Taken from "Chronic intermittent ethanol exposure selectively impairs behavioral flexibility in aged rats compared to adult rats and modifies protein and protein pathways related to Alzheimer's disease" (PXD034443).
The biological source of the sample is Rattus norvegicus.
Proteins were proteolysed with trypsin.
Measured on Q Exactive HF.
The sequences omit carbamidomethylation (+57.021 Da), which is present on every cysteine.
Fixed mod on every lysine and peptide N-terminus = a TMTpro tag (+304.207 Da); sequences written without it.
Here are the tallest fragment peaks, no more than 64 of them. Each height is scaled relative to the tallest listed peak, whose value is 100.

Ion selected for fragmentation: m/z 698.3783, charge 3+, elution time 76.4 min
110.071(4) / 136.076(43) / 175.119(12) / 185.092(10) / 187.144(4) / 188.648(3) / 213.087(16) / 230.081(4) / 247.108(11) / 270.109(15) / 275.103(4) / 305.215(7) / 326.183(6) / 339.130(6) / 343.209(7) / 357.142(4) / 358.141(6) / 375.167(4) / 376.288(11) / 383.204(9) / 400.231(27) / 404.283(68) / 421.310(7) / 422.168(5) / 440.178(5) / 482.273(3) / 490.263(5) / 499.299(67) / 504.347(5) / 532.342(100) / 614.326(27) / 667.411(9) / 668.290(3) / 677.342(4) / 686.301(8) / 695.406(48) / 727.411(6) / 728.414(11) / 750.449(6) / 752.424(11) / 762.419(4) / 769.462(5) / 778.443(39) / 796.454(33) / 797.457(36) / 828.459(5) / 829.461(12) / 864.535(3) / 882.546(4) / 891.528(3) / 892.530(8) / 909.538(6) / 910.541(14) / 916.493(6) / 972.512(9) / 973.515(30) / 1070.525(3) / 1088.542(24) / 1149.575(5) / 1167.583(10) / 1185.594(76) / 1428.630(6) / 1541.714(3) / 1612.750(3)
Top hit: VQYTLPDGSTLDVGPAR, 99%
Mods: only the fixed ones
Formula: C86[13C]7H150N22[15N]2O30
Explained intensity: 62%
Cleavages seen: 13 of 16
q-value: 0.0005
Protein's organism: Rattus norvegicus
Neutral mass: 2092.113 Da
Order not fixed by the main ion series: P6-D7, G8-S9, P15-A16
Identified fragments: 136.076 [imm(Y)] | 175.119 [y1] | 185.092 [internal PD-CO] | 213.087 [internal PD] | 270.109 [internal PDG] | 305.215 [cleaved tag] | 326.183 [y3-NH3] | 343.209 [y3] | 357.142 [internal PDGS] | 376.288 [a1] | 383.204 [y4-NH3] | 400.231 [y4] | 404.283 [b1] | 482.273 [y5-NH3] | 499.299 [y5] | 504.347 [a2] | 532.342 [b2] | 614.326 [y6] | 667.411 [a3] | 695.406 [b3] | 727.411 [y7] | 778.443 [b4-H2O] | 796.454 [b4] | 828.459 [y8] | 891.528 [b5-H2O] | 909.538 [b5] | 972.512 [y10]